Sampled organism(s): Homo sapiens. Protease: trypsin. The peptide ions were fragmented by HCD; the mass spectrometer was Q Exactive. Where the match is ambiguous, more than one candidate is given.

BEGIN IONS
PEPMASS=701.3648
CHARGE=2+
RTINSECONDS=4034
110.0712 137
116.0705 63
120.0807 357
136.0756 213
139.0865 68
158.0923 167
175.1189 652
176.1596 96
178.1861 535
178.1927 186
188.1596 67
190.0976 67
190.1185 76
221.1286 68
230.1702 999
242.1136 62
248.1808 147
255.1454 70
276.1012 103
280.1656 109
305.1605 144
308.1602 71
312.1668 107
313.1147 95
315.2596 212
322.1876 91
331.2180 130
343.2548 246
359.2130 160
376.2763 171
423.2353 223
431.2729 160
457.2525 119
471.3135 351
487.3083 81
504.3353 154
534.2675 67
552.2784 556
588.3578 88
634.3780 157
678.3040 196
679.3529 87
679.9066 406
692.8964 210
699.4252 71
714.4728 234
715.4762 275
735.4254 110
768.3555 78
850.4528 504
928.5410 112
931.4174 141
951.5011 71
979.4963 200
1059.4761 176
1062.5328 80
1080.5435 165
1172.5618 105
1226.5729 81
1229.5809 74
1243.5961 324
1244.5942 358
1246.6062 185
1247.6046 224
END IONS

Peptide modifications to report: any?
Yes. The peptide carries the following: a TMT 6/10/11-plex tag on the N-terminus.

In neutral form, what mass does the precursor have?
That works out to 1400.715 Da: (m/z − 1.00728) × 2.

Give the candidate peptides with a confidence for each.
(tmt)-LQYTDETFR
P(correct): 99%

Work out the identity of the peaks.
{"whole tag": 230.1702, "y1": 175.1189, "y4": 552.2784, "b5": 850.4528, "imm(F)": 120.0807, "b2": 471.3135, "b1": 343.2548, "y3": 423.2353, "imm(Y)": 136.0756, "a1": 315.2596, "b6": 979.4963, "y8": 1059.4761, "y1-NH3": 158.0923, "b7": 1080.5435, "b3": 634.3780, "y2-NH3": 305.1605, "y7": 931.4174, "b4": 735.4254, "y2": 322.1876, "b7-H2O": 1062.5328, "y6": 768.3555, "a6": 951.5011, "y4-H2O": 534.2675}

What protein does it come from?
Ceruloplasmin (CP, P00450), residues 73 to 81.